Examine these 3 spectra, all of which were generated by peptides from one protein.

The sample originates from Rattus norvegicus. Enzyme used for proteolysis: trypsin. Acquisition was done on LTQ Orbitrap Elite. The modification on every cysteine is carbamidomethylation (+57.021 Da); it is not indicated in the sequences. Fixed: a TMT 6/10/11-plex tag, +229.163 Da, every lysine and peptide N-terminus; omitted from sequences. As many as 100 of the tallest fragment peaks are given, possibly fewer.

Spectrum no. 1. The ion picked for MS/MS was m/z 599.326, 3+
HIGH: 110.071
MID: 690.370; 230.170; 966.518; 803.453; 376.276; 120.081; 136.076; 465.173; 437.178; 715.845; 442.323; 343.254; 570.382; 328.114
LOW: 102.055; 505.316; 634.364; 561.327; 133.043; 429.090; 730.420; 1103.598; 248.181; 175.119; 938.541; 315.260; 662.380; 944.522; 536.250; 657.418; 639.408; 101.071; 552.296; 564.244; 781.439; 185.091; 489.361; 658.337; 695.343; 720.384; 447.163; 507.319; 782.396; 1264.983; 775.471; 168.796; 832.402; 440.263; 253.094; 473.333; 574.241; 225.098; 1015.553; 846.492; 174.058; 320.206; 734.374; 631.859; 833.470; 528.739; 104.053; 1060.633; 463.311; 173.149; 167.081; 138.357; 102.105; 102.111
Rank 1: LVQCVDAFEEK
Confidence in the match: confident, 99%
Fragment matches:
* 376.276 = y1 +K
* 505.316 = y2 +E
* 634.364 = y3 +E
* 781.439 = y4 +F
* 343.254 = b1 +L
* 442.323 = b2 +V
* 570.382 = b3 +Q
* 730.420 = b4 +C
* 944.522 = b6 +VD
* 1015.553 = b7 +A
* 315.260 = a1
* 101.071 = Q immonium
* 102.055 = E immonium
* 120.081 = F immonium
* 133.043 = C(cam) immonium
* 230.170 = intact tag

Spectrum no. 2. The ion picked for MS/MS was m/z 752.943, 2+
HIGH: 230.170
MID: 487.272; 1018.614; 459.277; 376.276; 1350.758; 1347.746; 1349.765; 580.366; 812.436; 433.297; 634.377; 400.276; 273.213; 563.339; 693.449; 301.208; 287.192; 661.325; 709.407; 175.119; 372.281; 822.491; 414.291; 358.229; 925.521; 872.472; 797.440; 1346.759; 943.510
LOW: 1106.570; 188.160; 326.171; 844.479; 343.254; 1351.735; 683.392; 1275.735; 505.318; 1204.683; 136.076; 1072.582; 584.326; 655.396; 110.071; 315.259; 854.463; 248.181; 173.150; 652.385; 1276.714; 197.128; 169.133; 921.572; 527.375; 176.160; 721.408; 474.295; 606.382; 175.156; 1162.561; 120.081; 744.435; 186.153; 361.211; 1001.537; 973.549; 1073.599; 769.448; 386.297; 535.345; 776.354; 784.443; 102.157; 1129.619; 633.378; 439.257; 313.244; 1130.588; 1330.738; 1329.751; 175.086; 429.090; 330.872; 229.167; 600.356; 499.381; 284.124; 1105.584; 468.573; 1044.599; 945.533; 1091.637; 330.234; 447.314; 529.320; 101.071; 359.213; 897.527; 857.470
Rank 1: AGEPVELFGK
Confidence in the match: confident, 99%
Fragment matches:
* 376.276 = y1 +K
* 433.297 = y2 +G
* 580.366 = y3 +F
* 693.449 = y4 +L
* 822.491 = y5 +E
* 1018.614 = y7 +PV
* 1204.683 = y9 +GE
* 301.208 = b1 +A
* 358.229 = b2 +G
* 487.272 = b3 +E
* 584.326 = b4 +P
* 683.392 = b5 +V
* 812.436 = b6 +E
* 925.521 = b7 +L
* 1072.582 = b8 +F
* 1129.619 = b9 +G
* 563.339 = y3-NH3
* 273.213 = a1
* 330.234 = a2
* 459.277 = a3
* 655.396 = a5
* 784.443 = a6
* 897.527 = a7
* 1044.599 = a8
* 744.435 = prec-NH3²⁺
* 284.124 = int GEP
* 326.171 = int EPV
* 439.257 = int PVEL
* 120.081 = F immonium
* 230.170 = intact tag

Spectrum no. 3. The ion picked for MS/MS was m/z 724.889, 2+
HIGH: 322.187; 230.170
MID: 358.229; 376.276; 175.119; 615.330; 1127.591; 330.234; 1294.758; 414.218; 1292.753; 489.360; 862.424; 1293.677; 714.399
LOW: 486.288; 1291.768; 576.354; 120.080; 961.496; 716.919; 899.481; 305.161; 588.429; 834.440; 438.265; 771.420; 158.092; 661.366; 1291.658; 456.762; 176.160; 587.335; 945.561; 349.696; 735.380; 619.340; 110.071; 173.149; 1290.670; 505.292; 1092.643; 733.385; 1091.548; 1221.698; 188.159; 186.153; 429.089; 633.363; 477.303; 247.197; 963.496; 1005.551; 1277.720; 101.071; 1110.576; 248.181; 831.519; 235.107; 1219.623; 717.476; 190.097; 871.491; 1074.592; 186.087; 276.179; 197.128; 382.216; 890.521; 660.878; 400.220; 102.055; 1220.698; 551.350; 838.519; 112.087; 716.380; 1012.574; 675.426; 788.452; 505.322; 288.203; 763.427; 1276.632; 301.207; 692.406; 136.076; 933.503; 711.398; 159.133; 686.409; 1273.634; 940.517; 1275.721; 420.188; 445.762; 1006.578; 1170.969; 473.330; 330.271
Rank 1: QQEVGQLDFR
Confidence in the match: confident, 99%
Fragment matches:
* 175.119 = y1 +R
* 322.187 = y2 +F
* 735.380 = y6
* 834.440 = y7 +V
* 963.496 = y8 +E
* 1091.548 = y9 +Q
* 358.229 = b1 +Q
* 486.288 = b2 +Q
* 615.330 = b3 +E
* 714.399 = b4 +V
* 771.420 = b5 +G
* 899.481 = b6 +Q
* 1127.591 = b8 +LD
* 158.092 = y1-NH3
* 305.161 = y2-NH3
* 420.188 = y3-NH3
* 330.234 = a1
* 587.335 = a3
* 686.409 = a4
* 716.380 = prec-NH3²⁺
* 186.087 = int GQ
* 101.071 = Q immonium
* 102.055 = E immonium
* 112.087 = R-NH3 immonium
* 120.080 = F immonium
* 230.170 = intact tag

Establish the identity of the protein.
Myosin light chain kinase, smooth muscle (Mylk, D3ZFU9).